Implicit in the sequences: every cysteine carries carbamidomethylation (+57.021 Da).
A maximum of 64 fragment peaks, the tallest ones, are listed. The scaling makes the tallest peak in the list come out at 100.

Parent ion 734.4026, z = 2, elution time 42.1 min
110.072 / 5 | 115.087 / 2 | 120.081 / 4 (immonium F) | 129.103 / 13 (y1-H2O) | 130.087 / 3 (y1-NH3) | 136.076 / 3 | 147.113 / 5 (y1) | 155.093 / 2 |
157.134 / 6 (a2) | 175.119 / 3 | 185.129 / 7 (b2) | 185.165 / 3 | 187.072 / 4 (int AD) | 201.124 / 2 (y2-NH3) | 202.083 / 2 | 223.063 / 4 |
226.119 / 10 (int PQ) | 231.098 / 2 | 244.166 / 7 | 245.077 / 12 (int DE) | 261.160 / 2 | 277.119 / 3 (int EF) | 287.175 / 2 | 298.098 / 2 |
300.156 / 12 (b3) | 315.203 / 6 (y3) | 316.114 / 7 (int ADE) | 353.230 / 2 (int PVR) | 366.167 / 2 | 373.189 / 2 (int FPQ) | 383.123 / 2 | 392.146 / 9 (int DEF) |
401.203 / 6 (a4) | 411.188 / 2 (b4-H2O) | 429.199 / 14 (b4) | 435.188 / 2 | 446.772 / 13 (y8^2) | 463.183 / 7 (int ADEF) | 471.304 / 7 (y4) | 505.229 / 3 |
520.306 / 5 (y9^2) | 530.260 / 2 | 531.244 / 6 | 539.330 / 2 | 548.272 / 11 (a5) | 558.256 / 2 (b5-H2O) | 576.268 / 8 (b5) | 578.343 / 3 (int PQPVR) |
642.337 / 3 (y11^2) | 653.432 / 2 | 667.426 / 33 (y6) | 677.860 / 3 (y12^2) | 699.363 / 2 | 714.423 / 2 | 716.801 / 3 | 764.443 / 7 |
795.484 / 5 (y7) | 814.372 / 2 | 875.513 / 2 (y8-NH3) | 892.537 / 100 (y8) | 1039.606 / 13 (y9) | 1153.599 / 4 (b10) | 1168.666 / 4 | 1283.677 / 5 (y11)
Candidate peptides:
  LADEFPQPVRPAK [99%]
Modifications: none | Calculated mass: 1466.7882 Da | Cleavages seen: 10 of 12 | Residues the ladder does not order: P8-V9, P11-A12

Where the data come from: Origin (species): Homo sapiens. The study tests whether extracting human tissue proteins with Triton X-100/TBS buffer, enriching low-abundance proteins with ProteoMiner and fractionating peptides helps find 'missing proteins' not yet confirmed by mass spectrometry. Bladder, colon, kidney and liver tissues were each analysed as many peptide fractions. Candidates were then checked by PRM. How were the ions fragmented? By HCD.